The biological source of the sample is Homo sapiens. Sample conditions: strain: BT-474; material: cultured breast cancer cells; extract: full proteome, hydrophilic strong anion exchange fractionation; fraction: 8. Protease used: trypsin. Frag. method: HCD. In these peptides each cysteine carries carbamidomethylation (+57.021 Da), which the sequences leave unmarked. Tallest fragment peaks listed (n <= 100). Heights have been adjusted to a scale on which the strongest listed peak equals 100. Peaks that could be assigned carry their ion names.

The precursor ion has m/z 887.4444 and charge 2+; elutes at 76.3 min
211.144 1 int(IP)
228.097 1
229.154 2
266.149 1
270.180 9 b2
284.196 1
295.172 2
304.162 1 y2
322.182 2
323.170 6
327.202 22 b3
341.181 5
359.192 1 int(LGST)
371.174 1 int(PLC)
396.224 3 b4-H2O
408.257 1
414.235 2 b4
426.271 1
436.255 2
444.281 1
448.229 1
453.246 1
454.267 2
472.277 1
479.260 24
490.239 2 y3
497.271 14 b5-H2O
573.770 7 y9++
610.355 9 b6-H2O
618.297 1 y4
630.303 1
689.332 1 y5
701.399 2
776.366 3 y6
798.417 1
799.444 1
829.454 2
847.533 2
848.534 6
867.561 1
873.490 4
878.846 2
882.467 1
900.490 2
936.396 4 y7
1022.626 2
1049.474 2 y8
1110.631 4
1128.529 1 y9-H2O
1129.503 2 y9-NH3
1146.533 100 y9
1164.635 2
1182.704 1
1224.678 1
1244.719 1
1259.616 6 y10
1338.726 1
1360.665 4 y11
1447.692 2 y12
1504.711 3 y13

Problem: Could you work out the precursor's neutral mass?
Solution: Evaluating 2 × (m/z − 1.00728) gives 1772.874 Da.

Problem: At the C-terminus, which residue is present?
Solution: That is arginine (R).

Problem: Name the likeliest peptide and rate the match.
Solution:
1. [Carbamyl]-LLGSTIPLCSAQWER (strong)

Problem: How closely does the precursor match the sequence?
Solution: From the calculated m/z, 887.4513, an error of -7.7 ppm follows.